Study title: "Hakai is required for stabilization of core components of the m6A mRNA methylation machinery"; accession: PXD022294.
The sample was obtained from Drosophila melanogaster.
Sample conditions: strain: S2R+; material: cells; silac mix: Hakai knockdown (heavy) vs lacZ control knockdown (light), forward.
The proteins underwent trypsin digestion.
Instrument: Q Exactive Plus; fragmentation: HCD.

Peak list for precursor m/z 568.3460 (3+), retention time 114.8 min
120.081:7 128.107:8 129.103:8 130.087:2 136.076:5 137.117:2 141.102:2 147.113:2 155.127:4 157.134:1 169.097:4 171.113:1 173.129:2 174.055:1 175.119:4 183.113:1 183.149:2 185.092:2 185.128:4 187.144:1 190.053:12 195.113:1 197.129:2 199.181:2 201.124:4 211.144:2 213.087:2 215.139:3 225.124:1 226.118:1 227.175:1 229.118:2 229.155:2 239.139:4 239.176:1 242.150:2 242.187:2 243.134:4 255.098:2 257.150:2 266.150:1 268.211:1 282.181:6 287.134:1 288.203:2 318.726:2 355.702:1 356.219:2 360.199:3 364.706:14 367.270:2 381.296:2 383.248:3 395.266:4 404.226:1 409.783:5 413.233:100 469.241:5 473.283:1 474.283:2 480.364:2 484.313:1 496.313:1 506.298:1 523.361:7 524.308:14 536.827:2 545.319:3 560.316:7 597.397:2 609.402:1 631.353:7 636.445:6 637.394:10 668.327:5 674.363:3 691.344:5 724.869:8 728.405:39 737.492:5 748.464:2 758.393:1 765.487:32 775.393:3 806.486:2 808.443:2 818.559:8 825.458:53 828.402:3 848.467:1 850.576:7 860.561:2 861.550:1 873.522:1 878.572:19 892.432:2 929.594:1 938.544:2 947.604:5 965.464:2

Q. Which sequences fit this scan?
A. KIPAILEIPPASLGQR
Confidence: near certain

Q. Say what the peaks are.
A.
internal-PA-CO: 141.102
internal-AI-CO: 157.134
internal-PA: 169.097
internal-LG: 171.113
internal-SL-CO: 173.129
y1: 175.119
internal-SL-H2O: 183.113
internal-IP-CO: 183.149
internal-AI: 185.128
internal-PP: 195.113
b4-NH3^2: 197.129
internal-IL-CO: 199.181
internal-SL: 201.124
internal-IP: 211.144
internal-LE-CO: 215.139
internal-LE-H2O: 225.124
internal-IL: 227.175
b2: 242.187
internal-LE: 243.134
internal-PPA: 266.150
internal-IPA: 282.181
b6^2: 318.726
y7-H2O^2: 355.702
internal-ILE: 356.219
y3: 360.199
y7^2: 364.706
b7^2: 383.248
internal-IPAI: 395.266
y8-H2O^2: 404.226
y8^2: 413.233
y4: 473.283
b5: 523.361
internal-PAILE: 524.308
y5: 560.316
y6: 631.353
b6: 636.445
internal-PAILEI: 637.394
y7: 728.405
a7: 737.492
b7-NH3: 748.464
b7: 765.487
y8: 825.458
a8: 850.576
b8-H2O: 860.561
b8-NH3: 861.550
b8: 878.572
y9: 938.544